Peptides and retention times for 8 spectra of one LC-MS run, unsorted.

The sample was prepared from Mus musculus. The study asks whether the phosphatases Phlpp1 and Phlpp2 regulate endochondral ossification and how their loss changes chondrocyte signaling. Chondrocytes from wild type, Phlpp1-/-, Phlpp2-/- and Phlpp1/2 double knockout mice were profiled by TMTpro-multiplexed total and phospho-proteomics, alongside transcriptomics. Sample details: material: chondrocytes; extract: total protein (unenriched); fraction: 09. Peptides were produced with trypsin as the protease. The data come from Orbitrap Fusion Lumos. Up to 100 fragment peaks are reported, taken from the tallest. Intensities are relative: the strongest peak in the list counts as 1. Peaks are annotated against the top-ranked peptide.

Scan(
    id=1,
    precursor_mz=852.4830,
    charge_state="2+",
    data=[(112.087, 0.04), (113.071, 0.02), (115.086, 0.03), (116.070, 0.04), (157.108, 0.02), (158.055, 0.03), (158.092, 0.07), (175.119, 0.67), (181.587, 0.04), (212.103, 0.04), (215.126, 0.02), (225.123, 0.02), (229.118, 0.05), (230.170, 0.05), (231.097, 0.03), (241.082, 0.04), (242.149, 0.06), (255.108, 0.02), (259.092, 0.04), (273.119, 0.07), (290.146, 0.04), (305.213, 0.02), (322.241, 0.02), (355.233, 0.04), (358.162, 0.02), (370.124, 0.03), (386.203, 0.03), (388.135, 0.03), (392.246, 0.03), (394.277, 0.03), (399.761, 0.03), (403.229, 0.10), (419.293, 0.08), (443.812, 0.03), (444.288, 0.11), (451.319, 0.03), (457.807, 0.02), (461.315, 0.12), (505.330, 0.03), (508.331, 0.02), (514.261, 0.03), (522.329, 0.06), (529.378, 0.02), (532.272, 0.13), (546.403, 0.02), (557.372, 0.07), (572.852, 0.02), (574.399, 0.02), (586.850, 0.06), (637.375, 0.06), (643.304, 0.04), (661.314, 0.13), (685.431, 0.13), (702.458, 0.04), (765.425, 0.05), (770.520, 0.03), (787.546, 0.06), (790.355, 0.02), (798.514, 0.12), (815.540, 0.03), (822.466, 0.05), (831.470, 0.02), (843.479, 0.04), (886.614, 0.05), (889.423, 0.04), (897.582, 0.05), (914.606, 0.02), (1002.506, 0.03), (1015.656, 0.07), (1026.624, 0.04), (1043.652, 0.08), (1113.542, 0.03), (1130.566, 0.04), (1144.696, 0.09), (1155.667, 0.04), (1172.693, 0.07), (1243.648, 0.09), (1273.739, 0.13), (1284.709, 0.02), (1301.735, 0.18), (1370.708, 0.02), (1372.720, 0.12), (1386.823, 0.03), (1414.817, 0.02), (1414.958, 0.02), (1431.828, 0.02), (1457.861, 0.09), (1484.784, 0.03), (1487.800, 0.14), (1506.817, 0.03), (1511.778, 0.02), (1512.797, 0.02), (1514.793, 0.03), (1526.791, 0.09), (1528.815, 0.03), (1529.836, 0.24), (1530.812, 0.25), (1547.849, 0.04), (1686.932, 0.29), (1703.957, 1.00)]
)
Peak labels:
1703.96  parent
175.12  y1
1529.84  b10
1301.74  b8
661.31  y5
685.43  b3-NH3
1273.74  a8
532.27  y4
461.32  b1
798.51  b4-NH3
403.23  y3
1243.65  y10
1144.70  a7
1043.65  b6
158.09  y1-NH3
273.12  y2-NH3
1172.69  b7
1015.66  a6
557.37  b2-NH3
242.15  internal IQ
522.33  b6 2+
586.85  b7 2+
787.55  a4
897.58  b5-NH3
886.61  a5
229.12  internal VE
765.43  b10 2+
290.15  y2
1026.62  b6-NH3
889.42  y7
1130.57  y9
112.09  R-NH3 immonium
355.23  internal IQL
843.48  parent-H2O 2+
643.30  y5-H2O
702.46  b3
1155.67  b7-NH3
241.08  internal EE-H2O
259.09  internal EE
386.20  y3-NH3
514.26  y4-H2O
370.12  internal EEE-H2O
1002.51  y8
815.54  b4
231.10  internal EE-CO
1386.82  a9
1113.54  y9-NH3
388.14  internal EEE
546.40  a2
305.21  intact tag
914.61  b5
790.36  y6
1414.82  b9
457.81  b5 2+
1284.71  b8-NH3
574.40  b2
157.11  y1-H2O
358.16  internal VEE
First choice: (tmtpro)-RIQLVEEELDR
Certainty: 0.99
Elution time: 75.4 minutes

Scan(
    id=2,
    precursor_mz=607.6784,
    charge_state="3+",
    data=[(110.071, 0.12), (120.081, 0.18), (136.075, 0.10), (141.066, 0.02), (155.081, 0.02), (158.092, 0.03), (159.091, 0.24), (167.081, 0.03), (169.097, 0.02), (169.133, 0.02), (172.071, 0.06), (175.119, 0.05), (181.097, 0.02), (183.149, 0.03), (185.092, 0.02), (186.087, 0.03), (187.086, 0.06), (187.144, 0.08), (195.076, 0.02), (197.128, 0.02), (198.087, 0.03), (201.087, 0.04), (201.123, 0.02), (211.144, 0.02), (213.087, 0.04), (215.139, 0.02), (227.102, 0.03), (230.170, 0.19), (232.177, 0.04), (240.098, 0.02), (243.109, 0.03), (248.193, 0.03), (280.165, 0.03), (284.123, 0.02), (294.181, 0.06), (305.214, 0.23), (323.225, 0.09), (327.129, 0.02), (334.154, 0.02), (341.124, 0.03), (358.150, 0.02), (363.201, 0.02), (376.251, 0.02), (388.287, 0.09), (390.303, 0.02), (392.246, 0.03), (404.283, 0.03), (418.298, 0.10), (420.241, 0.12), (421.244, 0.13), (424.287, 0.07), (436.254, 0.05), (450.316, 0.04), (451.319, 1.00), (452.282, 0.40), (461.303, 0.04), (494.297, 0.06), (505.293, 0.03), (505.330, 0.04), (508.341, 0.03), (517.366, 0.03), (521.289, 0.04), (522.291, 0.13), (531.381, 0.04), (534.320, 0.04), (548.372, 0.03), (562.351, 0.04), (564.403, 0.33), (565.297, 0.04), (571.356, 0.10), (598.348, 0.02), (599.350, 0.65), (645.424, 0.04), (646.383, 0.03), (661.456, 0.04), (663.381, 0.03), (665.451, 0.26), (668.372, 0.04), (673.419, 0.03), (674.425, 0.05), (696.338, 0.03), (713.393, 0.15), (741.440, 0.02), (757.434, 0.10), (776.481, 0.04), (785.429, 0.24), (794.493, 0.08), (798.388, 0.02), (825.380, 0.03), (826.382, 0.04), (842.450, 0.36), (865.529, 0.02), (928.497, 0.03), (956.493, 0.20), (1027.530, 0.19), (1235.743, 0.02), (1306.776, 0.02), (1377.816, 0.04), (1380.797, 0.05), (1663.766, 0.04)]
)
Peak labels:
451.32  y1
599.35  b2
452.28  b1
842.45  b4
564.40  y2
665.45  y3
785.43  b3
159.09  W immonium
305.21  intact tag
956.49  b5
1027.53  b6
120.08  F immonium
757.43  a3
571.36  a2
794.49  y4
187.14  internal TL-CO
424.29  a1
172.07  internal GN
776.48  y4-H2O
201.09  internal AE
243.11  internal GNA
928.50  a5
158.09  internal NA-CO
186.09  internal NA
215.14  internal TL
358.15  internal WGN
197.13  internal TL-H2O
865.53  y5
334.15  internal FW
First choice: (tmtpro)-FFWGNAETLK(tmtpro)
Certainty: 0.99
Elution time: 106.3 minutes

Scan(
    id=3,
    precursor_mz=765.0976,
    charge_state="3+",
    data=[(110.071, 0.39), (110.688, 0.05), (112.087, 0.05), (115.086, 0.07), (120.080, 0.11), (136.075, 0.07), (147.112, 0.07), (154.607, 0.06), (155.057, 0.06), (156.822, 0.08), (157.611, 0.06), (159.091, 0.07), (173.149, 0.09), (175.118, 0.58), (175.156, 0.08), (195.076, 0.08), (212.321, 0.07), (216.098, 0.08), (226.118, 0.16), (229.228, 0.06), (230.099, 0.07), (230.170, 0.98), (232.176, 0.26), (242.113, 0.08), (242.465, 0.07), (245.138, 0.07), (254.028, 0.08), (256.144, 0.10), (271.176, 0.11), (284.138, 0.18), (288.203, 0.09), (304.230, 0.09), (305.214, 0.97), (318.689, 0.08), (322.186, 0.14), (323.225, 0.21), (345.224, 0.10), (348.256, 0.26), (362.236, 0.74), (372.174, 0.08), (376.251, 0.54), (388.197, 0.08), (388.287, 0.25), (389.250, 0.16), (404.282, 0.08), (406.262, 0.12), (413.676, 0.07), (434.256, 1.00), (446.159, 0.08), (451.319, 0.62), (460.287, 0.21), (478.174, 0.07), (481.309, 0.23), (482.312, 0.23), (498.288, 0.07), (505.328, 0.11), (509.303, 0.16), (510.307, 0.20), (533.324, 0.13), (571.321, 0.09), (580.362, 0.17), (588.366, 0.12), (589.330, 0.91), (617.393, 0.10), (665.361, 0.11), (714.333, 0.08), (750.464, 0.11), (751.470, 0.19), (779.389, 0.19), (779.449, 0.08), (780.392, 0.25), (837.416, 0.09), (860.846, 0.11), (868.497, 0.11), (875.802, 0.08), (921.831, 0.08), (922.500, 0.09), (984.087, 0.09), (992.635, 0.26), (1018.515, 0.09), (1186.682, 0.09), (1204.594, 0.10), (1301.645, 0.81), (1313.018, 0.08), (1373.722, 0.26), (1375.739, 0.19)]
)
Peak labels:
305.21  intact tag
589.33  y5
1301.65  y11
175.12  y1
376.25  b1
348.26  a1
992.64  b4
460.29  y4
389.25  y3
271.18  y2-NH3
1204.59  y10
617.39  internal PSK(tmtpro)
1018.52  y9
571.32  y5-H2O
288.20  y2
159.09  W immonium
112.09  R-NH3 immonium
First choice: (tmtpro)-APSK(tmtpro)PWSQVDEATIR
Certainty: 0.99
Elution time: 73.7 minutes

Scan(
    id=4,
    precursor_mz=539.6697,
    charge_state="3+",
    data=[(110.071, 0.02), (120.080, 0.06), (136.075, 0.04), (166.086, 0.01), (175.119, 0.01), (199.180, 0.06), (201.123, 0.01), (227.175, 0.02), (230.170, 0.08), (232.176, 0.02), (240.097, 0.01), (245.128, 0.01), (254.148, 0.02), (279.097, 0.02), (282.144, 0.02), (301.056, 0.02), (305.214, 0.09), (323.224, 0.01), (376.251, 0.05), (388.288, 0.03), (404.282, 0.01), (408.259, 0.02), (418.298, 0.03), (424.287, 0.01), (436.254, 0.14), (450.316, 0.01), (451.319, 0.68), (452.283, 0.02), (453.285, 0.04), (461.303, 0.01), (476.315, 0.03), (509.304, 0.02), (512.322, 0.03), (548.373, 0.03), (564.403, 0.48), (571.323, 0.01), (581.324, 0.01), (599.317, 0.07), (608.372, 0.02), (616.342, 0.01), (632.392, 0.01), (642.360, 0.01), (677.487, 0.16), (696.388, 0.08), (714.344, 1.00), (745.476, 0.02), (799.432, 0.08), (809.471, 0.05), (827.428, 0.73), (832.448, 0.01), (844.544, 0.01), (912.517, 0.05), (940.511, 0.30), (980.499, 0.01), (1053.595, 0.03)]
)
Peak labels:
714.34  b3
827.43  b4
451.32  y1
564.40  y2
940.51  b5
677.49  y3
436.25  b1
305.21  intact tag
799.43  a4
599.32  b2
199.18  internal LL-CO
912.52  a5
136.08  Y immonium
1053.60  b6
408.26  a1
227.18  internal LL
279.10  internal YD
571.32  a2
First choice: (tmtpro)-MYDLLLLK(tmtpro)
Certainty: 0.99
Elution time: 119.5 minutes

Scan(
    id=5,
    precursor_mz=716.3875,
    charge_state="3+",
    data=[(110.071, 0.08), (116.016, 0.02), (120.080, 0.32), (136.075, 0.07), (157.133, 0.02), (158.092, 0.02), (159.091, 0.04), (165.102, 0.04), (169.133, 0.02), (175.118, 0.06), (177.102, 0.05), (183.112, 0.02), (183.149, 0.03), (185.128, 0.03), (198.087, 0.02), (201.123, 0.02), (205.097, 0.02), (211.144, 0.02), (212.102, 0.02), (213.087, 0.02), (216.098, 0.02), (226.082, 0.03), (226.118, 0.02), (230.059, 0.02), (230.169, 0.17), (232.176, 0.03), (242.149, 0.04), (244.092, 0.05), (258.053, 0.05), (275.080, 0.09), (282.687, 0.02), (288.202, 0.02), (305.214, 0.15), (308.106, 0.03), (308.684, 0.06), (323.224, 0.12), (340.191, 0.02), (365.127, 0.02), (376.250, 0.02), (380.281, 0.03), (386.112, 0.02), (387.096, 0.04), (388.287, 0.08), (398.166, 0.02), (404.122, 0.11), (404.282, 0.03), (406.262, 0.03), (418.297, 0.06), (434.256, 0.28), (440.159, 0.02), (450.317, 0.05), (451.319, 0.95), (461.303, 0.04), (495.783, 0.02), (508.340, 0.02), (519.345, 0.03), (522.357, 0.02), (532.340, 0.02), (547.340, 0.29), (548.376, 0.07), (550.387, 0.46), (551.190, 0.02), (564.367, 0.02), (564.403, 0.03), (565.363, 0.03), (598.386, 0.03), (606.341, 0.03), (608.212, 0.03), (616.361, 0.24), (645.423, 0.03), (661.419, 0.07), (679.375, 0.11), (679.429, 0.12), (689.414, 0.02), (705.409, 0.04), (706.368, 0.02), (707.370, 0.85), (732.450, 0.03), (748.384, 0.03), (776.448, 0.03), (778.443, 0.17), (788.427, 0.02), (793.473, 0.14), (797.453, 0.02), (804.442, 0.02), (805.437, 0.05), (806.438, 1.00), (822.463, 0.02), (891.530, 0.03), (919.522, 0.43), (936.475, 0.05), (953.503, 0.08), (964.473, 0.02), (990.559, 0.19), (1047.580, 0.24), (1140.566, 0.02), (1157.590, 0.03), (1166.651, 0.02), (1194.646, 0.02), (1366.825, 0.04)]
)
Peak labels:
806.44  b4
451.32  y1
707.37  b3
550.39  y2
919.52  b5
120.08  F immonium
547.34  b2
434.26  b1
1047.58  b7
990.56  b6
778.44  a4
305.21  intact tag
793.47  y4
679.43  y3
679.38  a3
404.12  internal C(cam)NE
275.08  internal C(cam)N
953.50  y5
661.42  y3-H2O
244.09  internal NE
936.48  y5-NH3
177.10  internal GF-CO
242.15  internal LAG
519.35  a2
308.11  internal FC(cam)
185.13  internal LA
406.26  a1
226.08  internal NE-H2O
1157.59  y7
776.45  y4-NH3
891.53  a5
216.10  internal NE-CO
1166.65  a8
1140.57  y7-NH3
365.13  internal GFC(cam)
1194.65  b8
157.13  internal LA-CO
205.10  internal GF
386.11  internal C(cam)NE-H2O
788.43  b4-H2O
551.19  internal FC(cam)NE
First choice: (tmtpro)-EIC(cam)VLAGFC(cam)NEVK(tmtpro)
Certainty: 0.99
Elution time: 104.1 minutes

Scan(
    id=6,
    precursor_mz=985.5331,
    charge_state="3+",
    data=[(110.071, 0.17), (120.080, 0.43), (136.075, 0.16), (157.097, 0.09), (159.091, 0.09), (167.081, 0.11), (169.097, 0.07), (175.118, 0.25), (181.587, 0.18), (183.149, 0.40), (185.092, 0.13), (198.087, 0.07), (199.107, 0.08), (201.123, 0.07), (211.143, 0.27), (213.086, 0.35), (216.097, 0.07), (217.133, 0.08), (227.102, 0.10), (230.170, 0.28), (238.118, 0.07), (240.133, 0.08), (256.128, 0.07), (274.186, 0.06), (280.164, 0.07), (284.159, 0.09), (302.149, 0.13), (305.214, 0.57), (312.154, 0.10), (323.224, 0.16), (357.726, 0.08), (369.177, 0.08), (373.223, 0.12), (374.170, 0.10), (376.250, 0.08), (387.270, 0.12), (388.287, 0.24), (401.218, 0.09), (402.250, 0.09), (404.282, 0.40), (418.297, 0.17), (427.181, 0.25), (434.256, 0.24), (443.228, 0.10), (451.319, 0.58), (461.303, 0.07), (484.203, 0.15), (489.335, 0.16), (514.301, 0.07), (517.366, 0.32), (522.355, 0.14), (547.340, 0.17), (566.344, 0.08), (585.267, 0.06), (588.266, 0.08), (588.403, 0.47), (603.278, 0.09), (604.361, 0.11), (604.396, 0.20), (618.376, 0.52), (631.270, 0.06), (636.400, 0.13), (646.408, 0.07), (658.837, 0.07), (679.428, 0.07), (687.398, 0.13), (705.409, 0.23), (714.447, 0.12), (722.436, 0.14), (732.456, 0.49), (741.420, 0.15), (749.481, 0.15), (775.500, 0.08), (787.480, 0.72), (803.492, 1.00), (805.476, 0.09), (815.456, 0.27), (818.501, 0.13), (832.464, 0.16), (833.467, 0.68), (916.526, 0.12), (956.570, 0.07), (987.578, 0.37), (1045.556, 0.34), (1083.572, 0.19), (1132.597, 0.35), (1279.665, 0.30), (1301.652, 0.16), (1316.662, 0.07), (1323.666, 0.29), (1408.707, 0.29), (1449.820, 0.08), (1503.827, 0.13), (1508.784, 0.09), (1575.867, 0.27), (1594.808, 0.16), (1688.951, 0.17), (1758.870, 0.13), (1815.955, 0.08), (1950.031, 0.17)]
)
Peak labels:
803.49  b5
787.48  y7
305.21  intact tag
732.46  b4
120.08  F immonium
404.28  b1
987.58  b7
1132.60  y10
1045.56  y9
517.37  b2
1279.67  y11
1408.71  y12
175.12  y1
604.40  b3
136.08  Y immonium
1594.81  y14
302.15  internal PFG
387.27  y3
714.45  b4-H2O
916.53  y8
374.17  internal EPF
401.22  internal PFGV
775.50  a5
514.30  internal PFGVI
256.13  internal APS
238.12  internal APS-H2O
274.19  y2
First choice: (tmtpro)-VLSQAPSPLYSVEFSEEPFGVIVR
Certainty: 0.99
Likely interfering peptide: (tmtpro)-ELASQPDVDGFLVGGASLK(tmtpro)PEFVDIINAK(tmtpro)/4 at m/z 986.31, with y1 451.32, y2 522.36, b2 547.34, b3 618.38, y3 636.40, b4 705.41, y4 749.48, b5 833.47, b10 1316.66, y10 1449.82
Elution time: 123.3 minutes

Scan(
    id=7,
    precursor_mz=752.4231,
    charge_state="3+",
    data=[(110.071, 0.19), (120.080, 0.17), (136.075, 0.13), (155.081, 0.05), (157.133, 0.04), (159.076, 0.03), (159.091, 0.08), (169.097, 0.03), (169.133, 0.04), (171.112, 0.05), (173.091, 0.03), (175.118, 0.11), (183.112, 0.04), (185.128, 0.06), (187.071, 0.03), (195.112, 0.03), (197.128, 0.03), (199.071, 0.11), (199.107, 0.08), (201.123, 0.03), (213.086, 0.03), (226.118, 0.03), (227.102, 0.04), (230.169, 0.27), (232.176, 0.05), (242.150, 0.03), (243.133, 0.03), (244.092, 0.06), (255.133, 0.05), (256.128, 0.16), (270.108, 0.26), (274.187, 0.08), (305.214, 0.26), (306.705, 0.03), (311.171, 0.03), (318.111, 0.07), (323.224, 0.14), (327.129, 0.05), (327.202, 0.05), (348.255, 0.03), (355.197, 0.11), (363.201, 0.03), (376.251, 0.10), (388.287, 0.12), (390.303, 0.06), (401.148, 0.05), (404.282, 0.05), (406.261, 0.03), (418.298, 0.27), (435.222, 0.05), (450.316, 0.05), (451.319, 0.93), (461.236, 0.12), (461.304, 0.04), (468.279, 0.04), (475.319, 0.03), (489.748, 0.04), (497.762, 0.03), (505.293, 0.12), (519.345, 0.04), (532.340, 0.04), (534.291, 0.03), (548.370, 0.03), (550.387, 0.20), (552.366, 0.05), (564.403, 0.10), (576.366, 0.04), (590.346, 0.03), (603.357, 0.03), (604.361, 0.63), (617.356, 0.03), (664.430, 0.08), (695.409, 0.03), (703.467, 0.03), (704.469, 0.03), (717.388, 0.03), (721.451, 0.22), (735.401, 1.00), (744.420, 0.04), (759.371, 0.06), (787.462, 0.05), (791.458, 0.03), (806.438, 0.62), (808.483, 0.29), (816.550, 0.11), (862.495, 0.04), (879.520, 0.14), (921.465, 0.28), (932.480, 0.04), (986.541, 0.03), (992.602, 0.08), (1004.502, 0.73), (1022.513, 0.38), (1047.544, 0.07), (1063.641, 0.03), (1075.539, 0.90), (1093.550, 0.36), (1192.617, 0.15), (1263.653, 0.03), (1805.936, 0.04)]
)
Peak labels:
735.40  b4
451.32  y1
1075.54  b8-H2O
1004.50  b7-H2O
604.36  b3
806.44  b5
1022.51  b7
1093.55  b8
808.48  y5
921.47  b6
305.21  intact tag
721.45  y4
550.39  y2
1192.62  b9
879.52  y6
505.29  b2
376.25  b1
992.60  y7
664.43  y3
318.11  internal MAD
185.13  internal AL
171.11  internal AV
155.08  internal TA-H2O
157.13  internal AL-CO
862.50  y6-NH3
576.37  a3
187.07  internal AD
791.46  y5-NH3
1263.65  b10
173.09  internal TA
348.26  a1
159.08  internal AS
717.39  b4-H2O
1063.64  y8
242.15  internal AVA
First choice: (tmtpro)-AEVMADTAVALASGNVK(tmtpro)
Certainty: 0.99
Elution time: 107.3 minutes

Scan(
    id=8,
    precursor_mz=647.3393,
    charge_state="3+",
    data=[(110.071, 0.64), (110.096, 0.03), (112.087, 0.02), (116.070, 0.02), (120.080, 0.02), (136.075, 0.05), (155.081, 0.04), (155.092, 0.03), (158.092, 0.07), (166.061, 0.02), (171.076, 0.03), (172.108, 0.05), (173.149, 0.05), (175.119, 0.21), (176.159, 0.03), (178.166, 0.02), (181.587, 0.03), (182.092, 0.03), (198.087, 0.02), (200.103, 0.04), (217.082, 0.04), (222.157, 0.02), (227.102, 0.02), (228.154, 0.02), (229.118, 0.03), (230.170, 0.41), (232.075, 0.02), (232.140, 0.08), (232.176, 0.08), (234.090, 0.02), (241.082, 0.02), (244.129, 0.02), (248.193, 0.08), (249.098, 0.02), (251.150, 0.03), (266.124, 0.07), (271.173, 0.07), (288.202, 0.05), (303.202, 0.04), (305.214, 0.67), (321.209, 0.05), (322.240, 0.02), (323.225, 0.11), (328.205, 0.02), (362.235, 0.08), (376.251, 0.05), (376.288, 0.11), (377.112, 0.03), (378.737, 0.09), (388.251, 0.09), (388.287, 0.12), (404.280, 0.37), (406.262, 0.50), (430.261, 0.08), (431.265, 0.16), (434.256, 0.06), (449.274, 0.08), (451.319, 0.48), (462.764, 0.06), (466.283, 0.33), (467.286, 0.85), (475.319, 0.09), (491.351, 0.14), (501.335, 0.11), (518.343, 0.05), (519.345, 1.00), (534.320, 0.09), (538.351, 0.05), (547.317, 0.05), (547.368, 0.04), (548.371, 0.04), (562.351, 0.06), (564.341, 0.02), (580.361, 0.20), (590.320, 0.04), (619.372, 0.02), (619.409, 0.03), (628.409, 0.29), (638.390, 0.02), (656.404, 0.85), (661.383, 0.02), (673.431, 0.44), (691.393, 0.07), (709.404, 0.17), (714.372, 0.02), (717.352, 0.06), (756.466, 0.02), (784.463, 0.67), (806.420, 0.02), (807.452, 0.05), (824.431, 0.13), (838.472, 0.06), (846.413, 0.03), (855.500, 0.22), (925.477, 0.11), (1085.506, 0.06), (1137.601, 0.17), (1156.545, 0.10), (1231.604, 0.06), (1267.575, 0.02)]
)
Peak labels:
519.35  b2
656.40  b3
784.46  b4
305.21  intact tag
110.07  H immonium
406.26  b1
451.32  y1
628.41  a3
855.50  b5
580.36  y2
709.40  y3
491.35  a2
824.43  y4
925.48  y5
501.34  b2-H2O
1156.55  y7
266.12  internal HQ
691.39  y3-H2O
838.47  b5-NH3
562.35  y2-H2O
1085.51  y6
1231.60  b8
172.11  internal QA-CO
217.08  internal TD
200.10  internal QA
251.15  internal LH
377.11  internal C(cam)TD
756.47  a4
638.39  b3-H2O
232.08  internal AC(cam)
806.42  y4-H2O
1267.58  y8-NH3
First choice: (tmtpro)-TLHQAC(cam)TDEEK(tmtpro)
Certainty: 0.99
Elution time: 39.6 minutes